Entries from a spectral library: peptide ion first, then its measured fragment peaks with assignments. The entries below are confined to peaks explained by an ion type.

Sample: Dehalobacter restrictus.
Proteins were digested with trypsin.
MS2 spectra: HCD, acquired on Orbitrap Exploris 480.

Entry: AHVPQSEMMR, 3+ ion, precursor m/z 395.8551
110.071 34 Imm-H
112.087 5 Imm-R-NH3
157.108 3 y1-H2O
158.092 9 y1-NH3
175.119 100 y1
181.108 3 a2
189.087 4 internal-SE-CO
197.128 2 internal-VP
198.124 2 internal-PQ-CO
199.071 4 internal-SE-H2O
209.103 41 b2
217.082 5 internal-SE
226.119 3 internal-PQ
237.135 4 internal-HV
289.133 8 y2-NH3
306.160 20 y2
308.172 79 b3
420.173 5 y3-NH3
437.200 42 y3
533.283 4 b5
548.231 12 y4-H2O
566.242 16 y4
635.264 4 y5-H2O
653.274 26 y5
764.311 3 y6-NH3
Confidence in the match: 99%

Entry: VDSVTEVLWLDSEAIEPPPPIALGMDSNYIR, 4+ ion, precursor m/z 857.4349
136.076 24 Imm-Y
157.133 15 internal-AI-CO
159.092 33 Imm-W
175.119 21 y1
185.128 10 internal-AI
187.108 10 a2
195.113 14 internal-PP
201.124 14 internal-VT
215.103 13 b2
217.082 12 internal-SE
284.125 15 b3-H2O
302.135 11 b3
379.234 12 internal-PPIA
403.145 10 internal-DSEA
405.249 12 internal-PPPI
476.287 14 internal-PPPIA
502.301 17 internal-PPPPI
573.339 32 internal-PPPPIA
613.282 14 b6-H2O
631.289 17 b6
652.341 43 y5
675.346 13 y12++
723.873 69 y13++
730.360 14 b7
767.367 44 y6
772.401 50 y14++
820.927 90 y15++
825.435 12 b8-H2O
843.446 21 b8
898.409 28 y7
955.429 100 y8
1029.523 17 b9
1068.513 21 y9
1139.555 25 y10
1349.689 23 y12
1446.741 24 y13
Confidence in the match: 99%